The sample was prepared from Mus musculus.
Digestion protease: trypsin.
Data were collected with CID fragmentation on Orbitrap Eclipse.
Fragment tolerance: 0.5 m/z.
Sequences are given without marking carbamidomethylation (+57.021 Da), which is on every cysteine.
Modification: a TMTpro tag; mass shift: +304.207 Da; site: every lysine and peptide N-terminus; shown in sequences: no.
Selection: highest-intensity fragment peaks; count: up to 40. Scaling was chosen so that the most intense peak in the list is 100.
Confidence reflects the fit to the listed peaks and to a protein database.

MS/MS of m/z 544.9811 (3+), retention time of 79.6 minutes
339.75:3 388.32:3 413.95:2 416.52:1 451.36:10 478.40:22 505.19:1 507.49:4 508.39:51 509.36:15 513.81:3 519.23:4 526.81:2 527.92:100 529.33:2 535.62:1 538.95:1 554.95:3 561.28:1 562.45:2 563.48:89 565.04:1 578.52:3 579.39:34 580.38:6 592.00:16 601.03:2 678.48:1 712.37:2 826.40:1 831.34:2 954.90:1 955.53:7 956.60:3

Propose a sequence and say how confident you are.
1. MYLNEVAGK - high

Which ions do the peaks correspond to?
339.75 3 y4++
388.32 3 ?
413.95 2 ?
416.52 1 ?
451.36 10 y1
478.40 22 b5++
505.19 1 ?
507.49 4 ?
508.39 51 y2
509.36 15 y2 13C
513.81 3 ?
519.23 4 ?
526.81 2 ?
527.92 100 b6++
529.33 2 ?
535.62 1 ?
538.95 1 ?
554.95 3 ?
561.28 1 ?
562.45 2 ?
563.48 89 b7++
565.04 1 ?
578.52 3 ?
579.39 34 y3
580.38 6 y3 13C
592.00 16 b8++
601.03 2 ?
678.48 1 y4
712.37 2 ?
826.40 1 ?
831.34 2 ?
954.90 1 ?
955.53 7 b5
956.60 3 b5 13C

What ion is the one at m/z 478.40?
The ion observed at m/z 478.40 is b5++. It represents the first 5 residues (MYLNE), charge 2+.

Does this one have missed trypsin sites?
No missed sites.

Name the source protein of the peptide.
Argininosuccinate synthase (Ass1, P16460), residues 252 to 260.

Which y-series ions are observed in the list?
y1, y2, y3 and y4.